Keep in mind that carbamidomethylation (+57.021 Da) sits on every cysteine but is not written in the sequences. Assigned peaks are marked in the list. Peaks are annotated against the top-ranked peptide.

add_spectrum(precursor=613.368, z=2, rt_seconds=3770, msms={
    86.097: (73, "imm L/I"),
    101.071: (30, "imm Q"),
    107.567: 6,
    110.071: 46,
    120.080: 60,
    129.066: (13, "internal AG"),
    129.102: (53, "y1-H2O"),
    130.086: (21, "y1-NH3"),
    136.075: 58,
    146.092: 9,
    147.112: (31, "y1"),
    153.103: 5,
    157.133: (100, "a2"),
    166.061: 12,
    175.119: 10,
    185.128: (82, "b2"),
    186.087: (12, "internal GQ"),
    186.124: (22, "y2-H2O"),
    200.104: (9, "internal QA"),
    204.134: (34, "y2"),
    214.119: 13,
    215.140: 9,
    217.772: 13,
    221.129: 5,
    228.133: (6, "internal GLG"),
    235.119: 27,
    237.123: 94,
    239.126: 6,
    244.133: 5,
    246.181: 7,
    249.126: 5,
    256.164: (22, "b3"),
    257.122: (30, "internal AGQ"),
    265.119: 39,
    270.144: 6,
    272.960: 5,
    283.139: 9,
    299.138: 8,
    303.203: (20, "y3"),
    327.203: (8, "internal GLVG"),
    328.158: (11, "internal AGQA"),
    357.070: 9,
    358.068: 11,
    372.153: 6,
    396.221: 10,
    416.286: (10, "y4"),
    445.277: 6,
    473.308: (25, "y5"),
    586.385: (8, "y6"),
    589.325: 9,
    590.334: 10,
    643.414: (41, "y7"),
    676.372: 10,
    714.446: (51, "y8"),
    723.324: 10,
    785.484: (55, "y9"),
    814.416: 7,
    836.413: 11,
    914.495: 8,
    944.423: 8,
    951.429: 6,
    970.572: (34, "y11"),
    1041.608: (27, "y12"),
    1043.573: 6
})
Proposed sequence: ALAGQAAGLGLVGK
Match probability: 0.99
PTMs: none | Elemental formula: C54H96N16O16 | Calculated monoisotopic mass: 1224.7190 Da | Neutral mass: 1224.721 Da

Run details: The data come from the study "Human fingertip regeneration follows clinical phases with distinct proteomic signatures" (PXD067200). In terms of species, the sample is from Homo sapiens. Conditions of this sample: material: wound fluid; clinical group: fingertip amputation wound; treatment: silicone finger cap. Digestion enzyme: trypsin. Source instrument: Q Exactive HF.